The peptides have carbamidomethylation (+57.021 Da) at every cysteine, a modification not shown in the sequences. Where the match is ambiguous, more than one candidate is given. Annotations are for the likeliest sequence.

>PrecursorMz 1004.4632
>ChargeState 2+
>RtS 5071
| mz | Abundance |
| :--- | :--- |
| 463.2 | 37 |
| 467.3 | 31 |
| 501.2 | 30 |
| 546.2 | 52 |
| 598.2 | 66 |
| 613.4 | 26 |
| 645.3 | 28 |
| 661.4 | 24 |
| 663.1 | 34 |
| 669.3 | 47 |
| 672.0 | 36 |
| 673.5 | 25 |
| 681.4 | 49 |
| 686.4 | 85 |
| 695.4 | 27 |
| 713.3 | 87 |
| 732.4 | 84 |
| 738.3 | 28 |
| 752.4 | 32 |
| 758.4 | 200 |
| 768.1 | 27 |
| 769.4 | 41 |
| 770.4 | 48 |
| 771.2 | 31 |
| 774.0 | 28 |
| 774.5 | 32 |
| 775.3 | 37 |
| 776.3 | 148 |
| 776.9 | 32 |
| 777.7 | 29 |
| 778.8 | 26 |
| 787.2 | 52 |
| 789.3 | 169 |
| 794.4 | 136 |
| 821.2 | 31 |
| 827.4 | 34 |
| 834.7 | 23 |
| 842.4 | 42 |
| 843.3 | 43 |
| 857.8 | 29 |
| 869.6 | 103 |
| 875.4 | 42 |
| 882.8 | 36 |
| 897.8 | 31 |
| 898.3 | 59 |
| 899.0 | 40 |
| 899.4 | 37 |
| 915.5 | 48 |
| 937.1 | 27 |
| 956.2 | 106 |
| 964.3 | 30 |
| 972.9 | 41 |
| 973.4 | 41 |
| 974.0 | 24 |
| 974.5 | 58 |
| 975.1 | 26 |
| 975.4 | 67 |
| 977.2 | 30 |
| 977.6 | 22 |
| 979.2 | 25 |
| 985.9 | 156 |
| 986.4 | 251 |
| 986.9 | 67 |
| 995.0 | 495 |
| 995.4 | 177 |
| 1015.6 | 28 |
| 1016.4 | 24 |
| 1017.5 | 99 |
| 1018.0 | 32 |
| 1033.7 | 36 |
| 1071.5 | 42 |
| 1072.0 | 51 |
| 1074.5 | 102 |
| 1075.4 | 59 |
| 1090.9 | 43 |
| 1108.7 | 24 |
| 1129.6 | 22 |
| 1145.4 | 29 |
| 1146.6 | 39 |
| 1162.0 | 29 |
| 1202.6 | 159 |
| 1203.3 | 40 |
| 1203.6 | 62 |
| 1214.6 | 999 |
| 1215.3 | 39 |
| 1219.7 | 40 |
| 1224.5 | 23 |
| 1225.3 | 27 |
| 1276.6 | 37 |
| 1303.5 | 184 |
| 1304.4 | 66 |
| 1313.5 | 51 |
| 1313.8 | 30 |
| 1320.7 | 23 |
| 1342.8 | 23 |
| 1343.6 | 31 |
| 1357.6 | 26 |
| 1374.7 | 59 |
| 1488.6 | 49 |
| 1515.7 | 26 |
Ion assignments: 732.4 = y6 | 789.3 = y7 | 975.4 = y8 | 1214.6 = y11 | 1515.7 = y14 | 758.4 = y14²⁺ | 695.4 = b6 | 794.4 = b7 | 1033.7 = b10 | 1219.7 = b11 | 1276.6 = b12 | 776.3 = b7-H2O | 1015.6 = b10-H2O | 1202.6 = b11-NH3 | 995.4 = prec-H2O²⁺
ID: IDTYTTVPAAWGPSDEER
Probability: 90%
Other candidates: -
PTMs: none
Monoisotopic mass: 2006.9222 Da
Bond coverage: 6 of 17
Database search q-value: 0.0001
Organism: Prymnesium parvum
Observed mass: 2006.912 Da

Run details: The biological material was derived from Prymnesium parvum. Sample conditions: strain: 12B1; material: lyophilized cell pellet; extract: tryptic peptides (urea/SDS lysate). Proteolysis: trypsin. Tandem mass spectra were obtained on Orbitrap Fusion by means of CID fragmentation. The fragment scans are low resolution (about ±0.5 m/z).